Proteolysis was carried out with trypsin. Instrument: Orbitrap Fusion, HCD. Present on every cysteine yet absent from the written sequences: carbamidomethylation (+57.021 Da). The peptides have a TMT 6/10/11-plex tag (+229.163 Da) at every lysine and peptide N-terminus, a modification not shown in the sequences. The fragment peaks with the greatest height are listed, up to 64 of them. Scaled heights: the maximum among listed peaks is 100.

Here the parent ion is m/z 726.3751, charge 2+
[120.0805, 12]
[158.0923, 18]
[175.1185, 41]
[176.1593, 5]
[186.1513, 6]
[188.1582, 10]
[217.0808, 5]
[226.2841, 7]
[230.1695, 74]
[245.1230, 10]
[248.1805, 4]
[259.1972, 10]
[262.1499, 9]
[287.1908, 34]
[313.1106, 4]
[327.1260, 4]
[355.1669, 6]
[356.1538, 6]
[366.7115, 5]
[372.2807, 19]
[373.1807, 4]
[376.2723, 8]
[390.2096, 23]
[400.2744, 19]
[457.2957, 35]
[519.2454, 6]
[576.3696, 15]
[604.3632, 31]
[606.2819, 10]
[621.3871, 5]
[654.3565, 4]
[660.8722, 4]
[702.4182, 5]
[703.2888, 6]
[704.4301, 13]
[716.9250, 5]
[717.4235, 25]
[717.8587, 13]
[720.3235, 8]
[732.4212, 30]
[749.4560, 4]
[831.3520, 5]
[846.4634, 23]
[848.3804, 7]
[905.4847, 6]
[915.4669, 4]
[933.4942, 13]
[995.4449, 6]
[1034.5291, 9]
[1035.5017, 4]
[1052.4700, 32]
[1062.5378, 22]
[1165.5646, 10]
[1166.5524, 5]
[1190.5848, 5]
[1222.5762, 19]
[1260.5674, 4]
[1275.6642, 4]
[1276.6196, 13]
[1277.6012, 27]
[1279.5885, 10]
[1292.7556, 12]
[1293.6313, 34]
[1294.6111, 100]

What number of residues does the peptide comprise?
Number of residues: 11.

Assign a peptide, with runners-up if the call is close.
GLGFQNSEQSR
P(correct): 0.99
Other possibilities: nothing close

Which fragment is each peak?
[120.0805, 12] Imm-F
[158.0923, 18] y1-NH3
[175.1185, 41] y1
[176.1593, 5] ?
[186.1513, 6] ?
[188.1582, 10] ?
[217.0808, 5] SE internal
[226.2841, 7] ?
[230.1695, 74] cleaved tag
[245.1230, 10] y2-NH3
[248.1805, 4] ?
[259.1972, 10] a1
[262.1499, 9] y2
[287.1908, 34] b1
[313.1106, 4] ?
[327.1260, 4] ?
[355.1669, 6] ?
[356.1538, 6] ?
[366.7115, 5] ?
[372.2807, 19] a2
[373.1807, 4] y3-NH3
[376.2723, 8] ?
[390.2096, 23] y3
[400.2744, 19] b2
[457.2957, 35] b3
[519.2454, 6] y4
[576.3696, 15] a4
[604.3632, 31] b4
[606.2819, 10] y5
[621.3871, 5] ?
[654.3565, 4] ?
[660.8722, 4] ?
[702.4182, 5] ?
[703.2888, 6] ?
[704.4301, 13] a5
[716.9250, 5] ?
[717.4235, 25] ?
[717.8587, 13] parent-NH3²⁺
[720.3235, 8] y6
[732.4212, 30] b5
[749.4560, 4] ?
[831.3520, 5] y7-NH3
[846.4634, 23] b6
[848.3804, 7] y7
[905.4847, 6] ?
[915.4669, 4] ?
[933.4942, 13] b7
[995.4449, 6] y8
[1034.5291, 9] ?
[1035.5017, 4] ?
[1052.4700, 32] y9
[1062.5378, 22] b8
[1165.5646, 10] y10
[1166.5524, 5] ?
[1190.5848, 5] b9
[1222.5762, 19] ?
[1260.5674, 4] ?
[1275.6642, 4] ?
[1276.6196, 13] ?
[1277.6012, 27] ?
[1279.5885, 10] ?
[1292.7556, 12] ?
[1293.6313, 34] ?
[1294.6111, 100] ?

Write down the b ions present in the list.
b1, b2, b3, b4, b5, b6, b7, b8 and b9.

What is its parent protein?
Nucleolar protein 11 (NOL11, Q9H8H0), residues 369 to 379.